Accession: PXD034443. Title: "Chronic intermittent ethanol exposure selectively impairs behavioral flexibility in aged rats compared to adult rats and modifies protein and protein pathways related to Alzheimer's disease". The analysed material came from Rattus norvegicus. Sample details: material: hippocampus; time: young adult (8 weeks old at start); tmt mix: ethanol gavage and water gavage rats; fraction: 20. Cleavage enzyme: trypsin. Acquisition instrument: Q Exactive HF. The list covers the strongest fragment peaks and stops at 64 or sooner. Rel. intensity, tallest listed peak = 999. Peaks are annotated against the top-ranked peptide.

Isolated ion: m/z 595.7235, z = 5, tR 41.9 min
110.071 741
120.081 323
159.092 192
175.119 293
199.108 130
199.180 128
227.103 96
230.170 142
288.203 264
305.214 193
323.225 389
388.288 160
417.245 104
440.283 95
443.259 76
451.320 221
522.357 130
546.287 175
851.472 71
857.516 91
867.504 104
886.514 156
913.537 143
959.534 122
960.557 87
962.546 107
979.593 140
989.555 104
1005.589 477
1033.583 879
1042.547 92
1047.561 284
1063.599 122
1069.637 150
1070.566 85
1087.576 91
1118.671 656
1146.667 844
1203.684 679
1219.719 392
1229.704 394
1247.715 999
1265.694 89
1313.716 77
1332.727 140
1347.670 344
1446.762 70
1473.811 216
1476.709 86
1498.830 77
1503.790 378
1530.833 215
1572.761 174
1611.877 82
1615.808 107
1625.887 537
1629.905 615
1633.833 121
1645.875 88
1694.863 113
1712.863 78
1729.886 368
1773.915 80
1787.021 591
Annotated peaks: y1+ +R 175.119 | y2+ +L 288.203 | y3+ +E 417.245 | y4+ +E 546.287 | b5++ 443.259 | y8-H2O+ 1313.716 | b5-H2O+ 867.504 | imm(H) 110.071 | imm(F) 120.081 | whole tag 305.214
Candidates, best first:
1. (+304.21)-ERPPTFLTPEGNESHK(+304.21)EELR, probability 90%
Modified residues: a TMTpro tag on the N-terminus and a TMTpro tag on K16; Calculated monoisotopic mass: 2973.5805 Da; Mass error: +0.2 ppm; Matched intensity: 15%; Backbone bonds with an ion: 5 of 19; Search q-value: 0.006; Measured neutral mass: 2973.581 Da